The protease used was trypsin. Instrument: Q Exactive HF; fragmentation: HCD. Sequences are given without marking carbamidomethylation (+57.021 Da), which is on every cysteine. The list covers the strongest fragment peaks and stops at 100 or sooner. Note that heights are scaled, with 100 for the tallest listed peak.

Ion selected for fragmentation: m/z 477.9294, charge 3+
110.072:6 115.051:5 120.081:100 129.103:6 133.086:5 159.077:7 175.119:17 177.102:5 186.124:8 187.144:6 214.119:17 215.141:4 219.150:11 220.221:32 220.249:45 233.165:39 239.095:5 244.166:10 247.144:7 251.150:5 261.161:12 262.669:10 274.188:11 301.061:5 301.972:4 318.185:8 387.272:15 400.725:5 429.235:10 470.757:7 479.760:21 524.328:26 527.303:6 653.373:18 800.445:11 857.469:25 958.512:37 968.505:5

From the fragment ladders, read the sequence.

With a charge of 3+, the precursor at m/z 477.9294 amounts to 1430.766 Da as a neutral molecule.

Here is the y series, read from the C-terminus and starting from water plus a proton (19.018):
y1 175.119: +156.101 = R
y2 274.188: +99.069 = V
y3 387.272: +113.084 = L/I
y4 524.328: +137.056 = H
y5 653.373: +129.045 = E
y6 800.445: +147.072 = F
y7 857.469: +57.024 = G
y8 958.512: +101.043 = T
Remainder from the last y ion to MH+: 473.26 = a gap that this step does not resolve

With a proton (1.007) as the starting point, the b ladder from the N-terminus reads:
b? 115.051: +114.044 = possibly N, or G + G
b? 214.119: +99.068 = V

Joining the ladders at b 214.119 and y 958.512: 260.15 = possibly F + L/I (order not shown)

Partial sequence: [gap 114.044]V[gap 260.15]TGFEHLVR. I and L are not distinguished.

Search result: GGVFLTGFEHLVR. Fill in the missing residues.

114.044 = GG (calculated 114.043)
260.15 = FL (calculated 260.152)
Its calculated mass is 1430.767 Da, and the precursor gives 1430.766.

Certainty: high
Annotated peaks:
mz,ion
175.119,y1
274.188,y2
387.272,y3
524.328,y4
262.669,y4²⁺
653.373,y5
800.445,y6
400.725,y6²⁺
857.469,y7
429.235,y7²⁺
958.512,y8
479.760,y8²⁺
115.051,b2
214.119,b3
318.185,y5-H2O²⁺
470.757,y8-H2O²⁺
186.124,a3
159.077,internal TG
187.144,internal LT-CO
215.141,internal LT
219.150,internal VF-CO
233.165,internal FL-CO
247.144,internal VF
251.150,internal HL
261.161,internal FL
110.072,imm(H)
120.081,imm(F)